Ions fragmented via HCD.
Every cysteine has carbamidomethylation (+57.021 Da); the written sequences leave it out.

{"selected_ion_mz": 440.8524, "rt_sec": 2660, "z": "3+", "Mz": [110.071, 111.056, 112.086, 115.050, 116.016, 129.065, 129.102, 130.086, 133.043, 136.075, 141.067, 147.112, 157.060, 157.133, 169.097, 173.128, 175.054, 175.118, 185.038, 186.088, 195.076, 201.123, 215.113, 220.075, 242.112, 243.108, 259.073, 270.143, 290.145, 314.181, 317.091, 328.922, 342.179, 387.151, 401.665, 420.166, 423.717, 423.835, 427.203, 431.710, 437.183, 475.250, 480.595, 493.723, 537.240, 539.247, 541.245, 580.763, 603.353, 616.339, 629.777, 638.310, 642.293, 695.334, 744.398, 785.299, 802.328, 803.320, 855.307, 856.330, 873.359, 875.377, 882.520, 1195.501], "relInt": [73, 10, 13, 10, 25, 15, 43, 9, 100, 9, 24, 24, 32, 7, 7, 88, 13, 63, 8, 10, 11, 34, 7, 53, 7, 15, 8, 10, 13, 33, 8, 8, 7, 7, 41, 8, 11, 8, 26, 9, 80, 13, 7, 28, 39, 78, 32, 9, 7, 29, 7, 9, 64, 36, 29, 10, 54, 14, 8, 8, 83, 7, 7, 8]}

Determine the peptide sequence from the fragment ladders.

The precursor at m/z 440.8524, charge 3+, has a neutral mass of 1319.535 Da.

Reading the y ions from the C-terminus, with water plus a proton (19.018) as the start:
y1 175.118: +156.100 = R
y2 290.145: +115.027 = maybe D
y3 427.203: +137.058 = H
y4 541.245: +114.042 = N
y5 642.293: +101.048 = T
y6 802.328: +160.035 = C(+57.02)
y7 873.359: +71.031 = A
From the final y ion to the full peptide (MH+): 447.18 = residues left unassigned

Together the steps give {447.18}ACTNH{115.027}R, with each open stretch written as its mass.

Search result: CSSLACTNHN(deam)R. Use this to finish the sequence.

447.18 = C(cam)SSL (calculated 447.179)
115.027 = N(deam) (calculated 115.027)
Its calculated mass is 1319.535 Da, and the precursor gives 1319.535.

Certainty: 99%
Fragment annotation:
175.12	y1
290.15	y2
427.20	y3
541.25	y4
642.29	y5
802.33	y6
401.67	y6^2
873.36	y7
437.18	y7^2
493.72	y8^2
537.24	y9^2
785.30	y6-NH3
856.33	y7-NH3
317.09	b3-H2O
133.04	a1
220.08	a2
173.13	SL-CO internal
201.12	SL internal
110.07	immonium H
112.09	immonium R-NH3